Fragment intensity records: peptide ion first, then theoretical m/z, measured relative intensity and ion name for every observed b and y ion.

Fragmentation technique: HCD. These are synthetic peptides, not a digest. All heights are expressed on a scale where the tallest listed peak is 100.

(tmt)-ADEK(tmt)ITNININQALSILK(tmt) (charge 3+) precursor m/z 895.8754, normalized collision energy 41
301.21 ... 9 = b1
376.28 ... 83 = y1
416.23 ... 30 = b2
451.77 ... 14 = b4(2+)
489.36 ... 67 = y2
508.31 ... 12 = b5(2+)
545.28 ... 14 = b3
558.84 ... 20 = b6(2+)
602.44 ... 19 = y3
615.86 ... 100 = b7(2+)
671.92 ... 6 = y10(2+)
672.40 ... 34 = b8(2+)
689.48 ... 50 = y4
729.42 ... 98 = b9(2+)
785.96 ... 13 = b10(2+)
802.56 ... 26 = y5
842.99 ... 25 = b11(2+)
873.60 ... 16 = y6
902.53 ... 14 = b4
907.01 ... 8 = b12(2+)
942.53 ... 5 = b13(2+)
1015.62 ... 7 = b5
1115.70 ... 7 = y8
1116.67 ... 6 = b6
1230.71 ... 9 = b7
1457.84 ... 4 = b9

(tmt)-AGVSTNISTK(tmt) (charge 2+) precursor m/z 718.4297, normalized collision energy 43
301.21 ... 65 = b1
358.23 ... 100 = b2
376.28 ... 69 = y1
457.30 ... 74 = b3
477.32 ... 50 = y2
544.33 ... 48 = b4
564.36 ... 85 = y3
645.38 ... 26 = b5
677.44 ... 24 = y4
759.42 ... 98 = b6
791.48 ... 23 = y5
872.50 ... 31 = b7
892.53 ... 15 = y6
959.54 ... 17 = b8
979.56 ... 28 = y7
1060.58 ... 6 = b9
1078.63 ... 9 = y8
1135.65 ... 13 = y9

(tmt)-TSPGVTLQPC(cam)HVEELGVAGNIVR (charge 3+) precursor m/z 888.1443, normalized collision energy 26
175.12 ... 10 = y1
274.19 ... 3 = y2
331.22 ... 5 = b1
418.25 ... 9 = b2
501.31 ... 2 = y4
558.34 ... 14 = y5
572.32 ... 3 = b4
629.37 ... 22 = y6
671.39 ... 18 = b5
696.88 ... 24 = y13(2+)
704.37 ... 45 = b11(2+)
728.44 ... 9 = y7
753.90 ... 49 = b12(2+)
772.44 ... 26 = b6
785.46 ... 45 = y8
818.42 ... 36 = b13(2+)
825.43 ... 100 = y15(2+)
882.94 ... 42 = b14(2+)
885.52 ... 23 = b7
898.55 ... 23 = y9
939.49 ... 35 = b15(2+)
946.00 ... 3 = y17(2+)
968.00 ... 17 = b16(2+)
996.52 ... 3 = y18(2+)
1013.58 ... 66 = b8
1017.53 ... 14 = b17(2+)
1027.59 ... 12 = y10
1053.05 ... 8 = b18(2+)
1123.09 ... 5 = y21(2+)
1156.63 ... 35 = y11
1166.61 ... 3 = y22(2+)
1195.12 ... 2 = b21(2+)
1255.70 ... 18 = y12
1270.67 ... 6 = b10
1392.76 ... 6 = y13
1552.79 ... 2 = y14
1649.84 ... 14 = y15

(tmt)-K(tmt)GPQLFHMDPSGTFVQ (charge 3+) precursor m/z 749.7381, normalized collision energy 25
147.08 ... 86 = y1
246.14 ... 54 = y2
393.21 ... 8 = y3
491.83 ... 4 = b5(2+)
551.28 ... 2 = y5
565.36 ... 6 = b6(2+)
587.43 ... 2 = b1
633.89 ... 20 = b7(2+)
699.41 ... 16 = b8(2+)
735.37 ... 18 = y7
756.92 ... 100 = b9(2+)
848.97 ... 6 = b11(2+)
877.48 ... 8 = b12(2+)
928.00 ... 16 = b13(2+)
1001.53 ... 26 = b14(2+)
1051.07 ... 18 = b15(2+)
1129.71 ... 2 = b6

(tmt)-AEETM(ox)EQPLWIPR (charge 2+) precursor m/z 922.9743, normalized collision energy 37
175.12 ... 32 = y1
272.17 ... 100 = y2
301.21 ... 57 = b1
385.26 ... 29 = y3
430.25 ... 100 = b2
559.29 ... 61 = b3
571.34 ... 18 = y4
660.34 ... 36 = b4
684.42 ... 4 = y5
781.47 ... 50 = y6
807.38 ... 11 = b5
909.53 ... 46 = y7
936.42 ... 14 = b6
1038.57 ... 25 = y8
1064.48 ... 21 = b7
1274.61 ... 7 = b9

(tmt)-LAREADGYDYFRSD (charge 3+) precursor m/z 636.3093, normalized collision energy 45
134.04 ... 12 = y1
285.70 ... 23 = b3(2+)
343.25 ... 55 = b1
350.22 ... 14 = b4(2+)
377.18 ... 13 = y3
385.74 ... 8 = b5(2+)
414.29 ... 41 = b2
443.25 ... 70 = b6(2+)
471.76 ... 21 = b7(2+)
524.25 ... 16 = y4
553.30 ... 6 = b8(2+)
610.81 ... 100 = b9(2+)
687.31 ... 60 = y5
692.34 ... 5 = b10(2+)
770.47 ... 2 = b5
802.34 ... 17 = y6
885.50 ... 8 = b6
942.52 ... 4 = b7
965.40 ... 3 = y7
1022.42 ... 18 = y8
1137.45 ... 3 = y9
1208.49 ... 3 = y10
1220.61 ... 9 = b9

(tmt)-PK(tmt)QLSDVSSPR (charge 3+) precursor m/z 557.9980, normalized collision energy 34
175.12 ... 20 = y1
272.17 ... 5 = y2
342.74 ... 9 = b2(2+)
359.20 ... 2 = y3
406.77 ... 18 = b3(2+)
446.24 ... 4 = y4
463.32 ... 16 = b4(2+)
506.83 ... 8 = b5(2+)
545.30 ... 46 = y5
564.34 ... 100 = b6(2+)
613.88 ... 14 = b7(2+)
657.40 ... 17 = b8(2+)
660.33 ... 3 = y6
673.39 ... 6 = y10(2+)
700.91 ... 22 = b9(2+)
747.36 ... 12 = y7
749.44 ... 10 = b10(2+)
860.45 ... 6 = y8
988.51 ... 3 = y9

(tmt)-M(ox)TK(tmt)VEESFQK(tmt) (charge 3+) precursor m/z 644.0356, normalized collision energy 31
376.28 ... 43 = y1
377.21 ... 13 = b1
418.26 ... 14 = b3(2+)
467.79 ... 31 = b4(2+)
504.33 ... 44 = y2
532.31 ... 48 = b5(2+)
596.84 ... 64 = b6(2+)
640.35 ... 42 = b7(2+)
651.40 ... 30 = y3
713.89 ... 20 = b8(2+)
726.93 ... 100 = y8(2+)
738.43 ... 74 = y4
777.45 ... 53 = y9(2+)
867.48 ... 44 = y5
996.52 ... 26 = y6
1095.59 ... 15 = y7

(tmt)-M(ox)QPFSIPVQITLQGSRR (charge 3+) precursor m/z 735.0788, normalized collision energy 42
175.12 ... 100 = y1
302.17 ... 6 = y5(2+)
331.22 ... 6 = y2
358.71 ... 7 = y6(2+)
377.21 ... 28 = b1
409.24 ... 10 = y7(2+)
465.78 ... 8 = y8(2+)
475.27 ... 15 = y4
505.26 ... 85 = b2
529.81 ... 11 = y9(2+)
579.34 ... 6 = y10(2+)
603.33 ... 10 = y5
627.87 ... 61 = y11(2+)
684.41 ... 15 = y12(2+)
716.42 ... 11 = y6
727.93 ... 4 = y13(2+)
749.39 ... 17 = b4
801.46 ... 17 = y14(2+)
817.46 ... 21 = y7
836.42 ... 39 = b5
849.99 ... 28 = y15(2+)
930.55 ... 10 = y8
949.50 ... 18 = b6
1058.61 ... 8 = y9
1157.67 ... 4 = y10
1254.73 ... 17 = y11

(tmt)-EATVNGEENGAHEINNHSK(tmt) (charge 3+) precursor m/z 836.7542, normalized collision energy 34
359.21 ... 12 = b1
376.28 ... 21 = y1
430.25 ... 9 = b2
463.31 ... 38 = y2
600.37 ... 21 = y3
604.32 ... 47 = y8(2+)
630.37 ... 15 = b4
668.35 ... 18 = y10(2+)
714.41 ... 24 = y4
719.84 ... 56 = b12(2+)
725.37 ... 18 = y11(2+)
744.41 ... 15 = b5
784.36 ... 100 = b13(2+)
801.43 ... 12 = b6
828.45 ... 50 = y5
840.90 ... 38 = b14(2+)
897.93 ... 18 = b15(2+)
930.47 ... 21 = b7
941.54 ... 35 = y6
954.95 ... 24 = b16(2+)
1023.48 ... 12 = b17(2+)
1070.58 ... 26 = y7
1075.52 ... 15 = y18(2+)
1230.58 ... 12 = b10
1301.62 ... 26 = b11

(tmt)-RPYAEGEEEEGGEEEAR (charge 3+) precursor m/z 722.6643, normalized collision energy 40
175.12 ... 50 = y1
193.64 ... 5 = b1(2+)
246.16 ... 79 = y2
323.70 ... 5 = b3(2+)
359.22 ... 6 = b4(2+)
375.20 ... 24 = y3
386.27 ... 19 = b1
423.74 ... 30 = b5(2+)
452.25 ... 17 = b6(2+)
483.32 ... 1 = b2
504.24 ... 32 = y4
516.77 ... 60 = b7(2+)
581.29 ... 59 = b8(2+)
633.28 ... 9 = y5
645.81 ... 46 = b9(2+)
690.31 ... 23 = y6
710.33 ... 26 = b10(2+)
717.42 ... 4 = b4
738.84 ... 19 = b11(2+)
747.33 ... 100 = y7
767.35 ... 26 = b12(2+)
831.88 ... 25 = b13(2+)
846.47 ... 12 = b5
876.37 ... 57 = y8
890.86 ... 1 = y16(2+)
896.40 ... 13 = b14(2+)
903.49 ... 10 = b6
960.92 ... 8 = b15(2+)
996.44 ... 6 = b16(2+)
1005.41 ... 52 = y9
1032.53 ... 19 = b7
1134.45 ... 22 = y10
1161.57 ... 14 = b8
1290.62 ... 7 = b9
1320.52 ... 16 = y12
1419.66 ... 2 = b10
1449.56 ... 3 = y13
1476.68 ... 1 = b11
1520.60 ... 3 = y14
1533.70 ... 1 = b12
1780.71 ... 3 = y16